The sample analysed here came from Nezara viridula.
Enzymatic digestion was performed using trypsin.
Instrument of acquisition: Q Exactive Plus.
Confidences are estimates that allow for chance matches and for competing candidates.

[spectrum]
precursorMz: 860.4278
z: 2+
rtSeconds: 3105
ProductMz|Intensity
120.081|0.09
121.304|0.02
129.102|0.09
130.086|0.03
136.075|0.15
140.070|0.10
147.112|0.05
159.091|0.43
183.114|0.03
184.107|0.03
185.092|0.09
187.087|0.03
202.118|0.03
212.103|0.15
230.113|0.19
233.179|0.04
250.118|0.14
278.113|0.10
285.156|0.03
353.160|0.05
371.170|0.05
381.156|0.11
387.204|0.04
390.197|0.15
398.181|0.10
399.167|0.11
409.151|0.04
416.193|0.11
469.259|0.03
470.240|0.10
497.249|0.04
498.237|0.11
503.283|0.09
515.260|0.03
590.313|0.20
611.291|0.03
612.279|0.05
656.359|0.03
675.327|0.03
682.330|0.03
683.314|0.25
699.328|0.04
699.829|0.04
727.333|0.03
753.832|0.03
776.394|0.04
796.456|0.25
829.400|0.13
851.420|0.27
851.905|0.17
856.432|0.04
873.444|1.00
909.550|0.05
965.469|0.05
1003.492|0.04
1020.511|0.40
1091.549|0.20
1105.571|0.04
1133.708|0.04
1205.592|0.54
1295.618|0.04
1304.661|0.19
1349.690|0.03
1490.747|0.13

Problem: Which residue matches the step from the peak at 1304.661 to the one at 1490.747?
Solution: The peaks are 186.086 apart, matching tryptophan (W) with residue mass 186.079.

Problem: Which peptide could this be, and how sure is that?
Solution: QTWVNAFPWSLNEK, probability 0.99

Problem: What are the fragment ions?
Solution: 120.08 -> imm. F, 129.10 -> y1-H2O, 130.09 -> y1-NH3, 147.11 -> y1, 159.09 -> imm. W, 202.12 -> a2, 212.10 -> b2-H2O, 230.11 -> b2, 285.16 -> internal VNA, 353.16 -> internal PWS-H2O, 371.17 -> internal PWS, 387.20 -> internal TWV, 390.20 -> y3, 398.18 -> b3-H2O, 399.17 -> b3-NH3, 416.19 -> b3, 497.25 -> b4-H2O, 498.24 -> b4-NH3, 503.28 -> y4, 515.26 -> b4, 590.31 -> y5, 611.29 -> b5-H2O, 612.28 -> b5-NH3, 682.33 -> b6-H2O, 683.31 -> b6-NH3, 776.39 -> y6, 829.40 -> b7-H2O, 851.42 -> precursor-H2O++, 851.91 -> precursor-NH3++, 873.44 -> y7, 1003.49 -> y8-NH3, 1020.51 -> y8, 1091.55 -> y9, 1205.59 -> y10, 1304.66 -> y11, 1490.75 -> y12

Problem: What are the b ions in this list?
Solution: b2, b3 and b4.

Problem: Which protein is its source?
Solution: AB hydrolase-1 domain-containing protein (NEZAVI_LOCUS9480, A0A9P0HDA9), residues 197 to 210.

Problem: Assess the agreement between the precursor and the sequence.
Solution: theoretical_mz=860.4281; error=-0.4 ppm.

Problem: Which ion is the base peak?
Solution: At m/z 873.444 the ion is y7, which denotes the last 7 residues (PWSLNEK), charge 1+.